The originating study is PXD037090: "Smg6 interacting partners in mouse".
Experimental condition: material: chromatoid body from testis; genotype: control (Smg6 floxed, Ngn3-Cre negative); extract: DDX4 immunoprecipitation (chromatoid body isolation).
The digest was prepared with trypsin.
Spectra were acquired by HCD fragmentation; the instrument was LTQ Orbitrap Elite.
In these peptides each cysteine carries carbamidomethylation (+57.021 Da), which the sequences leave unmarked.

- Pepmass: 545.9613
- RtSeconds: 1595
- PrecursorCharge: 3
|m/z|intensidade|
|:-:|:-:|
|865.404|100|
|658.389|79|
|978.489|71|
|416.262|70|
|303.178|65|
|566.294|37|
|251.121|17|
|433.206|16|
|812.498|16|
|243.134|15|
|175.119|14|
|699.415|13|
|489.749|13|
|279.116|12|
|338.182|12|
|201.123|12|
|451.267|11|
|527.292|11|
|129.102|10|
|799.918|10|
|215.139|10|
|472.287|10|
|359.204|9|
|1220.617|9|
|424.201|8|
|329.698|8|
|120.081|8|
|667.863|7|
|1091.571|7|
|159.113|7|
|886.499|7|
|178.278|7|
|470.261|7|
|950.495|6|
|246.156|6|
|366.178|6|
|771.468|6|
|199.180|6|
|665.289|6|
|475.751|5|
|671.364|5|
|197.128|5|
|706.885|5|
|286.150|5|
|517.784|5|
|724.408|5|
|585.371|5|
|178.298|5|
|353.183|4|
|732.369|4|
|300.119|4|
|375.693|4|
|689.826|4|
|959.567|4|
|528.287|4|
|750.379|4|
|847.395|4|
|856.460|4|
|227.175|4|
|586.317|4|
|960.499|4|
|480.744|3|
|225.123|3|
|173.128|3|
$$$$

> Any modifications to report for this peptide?
No, there is none to report.

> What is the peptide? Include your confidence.
SLHLDPSDILELGAR [0.99]

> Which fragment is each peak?
y(1) = 175.119 | y(2) = 246.156 | y(3) = 303.178 | y(4) = 416.262 | y(6) = 658.389 | y(6)²⁺ = 329.698 | y(7) = 771.468 | y(8) = 886.499 | b(2) = 201.123 | b(3) = 338.182 | b(4) = 451.267 | b(5) = 566.294 | b(7) = 750.379 | b(7)²⁺ = 375.693 | b(8) = 865.404 | b(8)²⁺ = 433.206 | b(9) = 978.489 | b(9)²⁺ = 489.749 | b(10) = 1091.571 | b(11) = 1220.617 | y(3)-NH3 = 286.150 | y(5)-H2O = 527.292 | b(7)-H2O = 732.369 | b(8)-H2O = 847.395 | b(8)-H2O²⁺ = 424.201 | b(9)-H2O²⁺ = 480.744 | a(2) = 173.128 | a(9) = 950.495 | internal-IL-CO = 199.180 | internal-LE-CO = 215.139 | internal-LE-H2O = 225.123 | internal-IL = 227.175 | internal-LE = 243.134 | internal-DPS = 300.119 | internal-HLD = 366.178

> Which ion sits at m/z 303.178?
mz=303.178; ion=y(3); description=the last 3 residues (GAR), charge 1+

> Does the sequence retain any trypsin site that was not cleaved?
No missed sites.